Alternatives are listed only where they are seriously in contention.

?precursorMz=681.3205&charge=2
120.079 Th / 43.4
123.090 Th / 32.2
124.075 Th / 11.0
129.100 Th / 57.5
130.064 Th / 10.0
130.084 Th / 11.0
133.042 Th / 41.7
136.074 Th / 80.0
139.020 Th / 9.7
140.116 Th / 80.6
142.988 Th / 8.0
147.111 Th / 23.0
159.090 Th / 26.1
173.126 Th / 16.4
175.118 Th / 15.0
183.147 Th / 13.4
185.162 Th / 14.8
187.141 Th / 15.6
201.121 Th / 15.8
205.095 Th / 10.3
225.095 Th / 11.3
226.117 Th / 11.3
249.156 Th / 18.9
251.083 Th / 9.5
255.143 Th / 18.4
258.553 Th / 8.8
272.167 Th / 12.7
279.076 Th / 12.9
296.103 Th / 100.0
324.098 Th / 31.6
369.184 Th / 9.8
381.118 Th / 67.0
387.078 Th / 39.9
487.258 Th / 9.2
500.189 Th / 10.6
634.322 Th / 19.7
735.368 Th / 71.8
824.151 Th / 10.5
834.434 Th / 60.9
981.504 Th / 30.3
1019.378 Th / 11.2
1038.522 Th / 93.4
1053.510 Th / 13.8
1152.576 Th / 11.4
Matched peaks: {"y1 +R": 175.118, "y2 +P": 272.167, "y4 +TN": 487.258, "y5 +F": 634.322, "y6 +T": 735.368, "y7 +V": 834.434, "y8 +F": 981.504, "y9 +G": 1038.522, "b2 +C[+57.0215]Y": 324.098, "b3 +G": 381.118, "y2-NH3": 255.143, "y3-NH3": 369.184, "a1": 133.042, "a2": 296.103, "internal-VT-CO": 173.126, "internal-VT": 201.121, "internal-GF": 205.095, "immonium F": 120.079, "immonium Y": 136.074}
Shortlist: {"C[+57.0215]YGFVTFTNPR": "99%"}
Molecular formula: C62H88N16O17S
Precursor mass error: +2.2 ppm
Matched intensity: 61%
Backbone bonds with an ion: 8 of 10
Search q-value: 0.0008
Measured neutral mass: 1360.626 Da
Order not fixed by the main ion series: C1-Y2, T8-N9

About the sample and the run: The sample: organism: Nicotiana benthamiana. The digesting enzyme was trypsin. Measured on Orbitrap Exploris 480 (HCD).